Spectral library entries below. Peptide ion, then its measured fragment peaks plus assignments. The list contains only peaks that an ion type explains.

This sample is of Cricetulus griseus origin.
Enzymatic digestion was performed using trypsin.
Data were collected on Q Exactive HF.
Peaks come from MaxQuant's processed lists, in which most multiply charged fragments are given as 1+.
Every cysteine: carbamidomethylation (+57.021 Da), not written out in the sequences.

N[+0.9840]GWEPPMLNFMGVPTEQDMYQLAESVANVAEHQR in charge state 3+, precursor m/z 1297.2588
BEGIN PEAKS
159.091|36% = immonium W
175.118|8% = y1
303.177|18% = y2
326.150|13% = internal-PPM
439.236|22% = internal-PPML
440.235|34% = y3
488.178|12% = b4
553.280|13% = internal-PPMLN
569.281|14% = y4
571.234|37% = internal-PTEQD
640.313|39% = y5
739.383|16% = y6
853.425|18% = y7
924.468|63% = y8
926.408|12% = b8
1023.528|15% = y9
1110.554|64% = y10
1239.611|40% = y11
1310.633|100% = y12
1423.716|18% = y13
1424.708|24% = y13 M+1
1474.647|13% = b13
1551.778|18% = y14
1845.856|30% = y16
2416.091|78% = y21
3402.560|86% = y30
END PEAKS
Estimated probability: 0.90